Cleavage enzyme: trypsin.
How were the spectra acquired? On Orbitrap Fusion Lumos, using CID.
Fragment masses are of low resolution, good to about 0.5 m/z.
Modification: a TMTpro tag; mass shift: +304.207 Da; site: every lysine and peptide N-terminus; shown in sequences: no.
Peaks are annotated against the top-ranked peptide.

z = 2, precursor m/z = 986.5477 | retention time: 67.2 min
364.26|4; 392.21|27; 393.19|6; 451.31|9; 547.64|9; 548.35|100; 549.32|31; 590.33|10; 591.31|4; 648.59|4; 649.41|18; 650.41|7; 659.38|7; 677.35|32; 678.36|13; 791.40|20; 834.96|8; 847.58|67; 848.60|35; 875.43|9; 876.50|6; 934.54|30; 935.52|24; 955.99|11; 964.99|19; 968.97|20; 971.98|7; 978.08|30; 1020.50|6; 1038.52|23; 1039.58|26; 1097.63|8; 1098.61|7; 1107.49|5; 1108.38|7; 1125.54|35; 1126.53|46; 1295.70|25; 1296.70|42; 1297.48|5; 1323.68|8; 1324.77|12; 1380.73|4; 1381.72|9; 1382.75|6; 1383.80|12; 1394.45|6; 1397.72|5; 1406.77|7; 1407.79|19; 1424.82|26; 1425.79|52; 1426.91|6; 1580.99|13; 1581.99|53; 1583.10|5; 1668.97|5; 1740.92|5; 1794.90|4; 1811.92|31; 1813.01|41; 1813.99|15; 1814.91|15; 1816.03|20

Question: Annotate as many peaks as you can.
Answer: 451.31 y1 +K, 548.35 y2 +P, 649.41 y3 +T, 847.58 y5 +PT, 934.54 y6 +S, 1097.63 y7 +Y, 1295.70 y9 +PT, 648.59 y9++, 1580.99 y12 +PTS, 791.40 y12++, 392.21 b1 +S, 590.33 b3 +PT, 677.35 b4 +S, 875.43 b6 +PT, 1038.52 b7 +Y, 1125.54 b8 +S, 1323.68 b10 +PT, 1424.82 b11 +T, 659.38 b4-H2O, 1020.50 b7-H2O, 1107.49 b8-H2O, 1406.77 b11-H2O, 364.26 a1, 393.19 b1 isotope, 549.32 y2 isotope, 591.31 b3 isotope, 650.41 y3 isotope, 678.36 b4 isotope, 848.60 y5 isotope, 876.50 b6 isotope, 1098.61 y7 isotope

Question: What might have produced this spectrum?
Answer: SPTSPTYSPTTPK
Reliability: 0.99
Also possible: none

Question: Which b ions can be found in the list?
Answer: b1, b3, b4, b6, b7, b8, b10 and b11.

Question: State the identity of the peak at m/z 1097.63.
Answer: Identity of m/z 1097.63: y7 - the last 7 residues (YSPTTPK), charge 1+.

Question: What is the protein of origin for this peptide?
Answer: DNA-directed RNA polymerase II subunit RPB1 (Polr2a, P08775), residues 1875 to 1887.

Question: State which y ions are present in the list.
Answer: y1, y2, y3, y5, y6, y7, y9 and y12.